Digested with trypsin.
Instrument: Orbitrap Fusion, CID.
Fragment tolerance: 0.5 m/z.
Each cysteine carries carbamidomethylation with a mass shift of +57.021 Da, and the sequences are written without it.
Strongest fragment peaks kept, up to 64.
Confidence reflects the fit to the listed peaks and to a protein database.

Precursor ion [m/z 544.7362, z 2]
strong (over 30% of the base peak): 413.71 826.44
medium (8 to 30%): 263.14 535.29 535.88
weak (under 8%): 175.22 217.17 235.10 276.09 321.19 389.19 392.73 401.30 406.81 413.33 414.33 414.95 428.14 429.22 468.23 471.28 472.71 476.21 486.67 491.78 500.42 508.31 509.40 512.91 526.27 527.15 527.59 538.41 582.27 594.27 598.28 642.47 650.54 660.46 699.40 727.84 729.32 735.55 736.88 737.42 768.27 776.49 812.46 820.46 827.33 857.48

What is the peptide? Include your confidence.
FDPM(+15.99)NFSSK - confident, 99%

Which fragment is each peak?
y7 2+ 413.71 | y7 826.44 | b2 263.14 | p-H2O 2+ 535.29 | y2-NH3 217.17 | a2 235.10 | y3 321.19 | y7 M+1 827.33

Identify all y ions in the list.
y3 and y7.

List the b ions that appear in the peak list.
b2.

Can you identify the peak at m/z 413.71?
The peak at m/z 413.71 is y7 2+: the last 7 residues (PMNFSSK), charge 2+.

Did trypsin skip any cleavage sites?
The peptide contains none.